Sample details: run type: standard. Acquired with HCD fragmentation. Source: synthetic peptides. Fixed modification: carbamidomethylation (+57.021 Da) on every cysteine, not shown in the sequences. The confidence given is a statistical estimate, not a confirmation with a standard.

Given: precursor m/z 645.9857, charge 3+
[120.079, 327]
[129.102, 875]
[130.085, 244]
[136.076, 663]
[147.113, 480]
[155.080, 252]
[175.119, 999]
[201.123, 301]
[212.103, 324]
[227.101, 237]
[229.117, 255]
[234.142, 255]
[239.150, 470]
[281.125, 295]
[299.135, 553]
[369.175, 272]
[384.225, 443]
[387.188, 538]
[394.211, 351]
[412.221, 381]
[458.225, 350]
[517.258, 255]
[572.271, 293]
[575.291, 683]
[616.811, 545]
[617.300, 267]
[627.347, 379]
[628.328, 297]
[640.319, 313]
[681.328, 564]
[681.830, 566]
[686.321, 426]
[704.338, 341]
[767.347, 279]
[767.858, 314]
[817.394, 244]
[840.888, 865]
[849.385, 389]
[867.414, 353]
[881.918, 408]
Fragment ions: {"b2-NH3²⁺": 120.079, "imm. Y": 136.076, "int. GP": 155.080, "y1": 175.119, "int. GGP": 212.103, "b2-NH3": 239.150, "y6": 572.271, "b5": 575.291, "y13²⁺": 616.811, "b11-NH3²⁺": 617.300, "precursor-NH3³⁺": 640.319, "y14²⁺": 681.328, "y14²⁺ isotope": 681.830, "y8": 686.321, "b6": 704.338, "y16²⁺": 767.347, "y17²⁺": 840.888, "y9": 849.385}
Call: VRFGDELGGRYGGPGGGER (prob. 0.90)
Molecular formula: C82H126N28O27 | Calculated mass: 1934.9347 Da | Precursor mass error: +0.3 ppm | Precursor neutral mass: 1934.935 Da | Order not shown by the fragments: V1-R2, G4-D5, L7-R10, P14-E18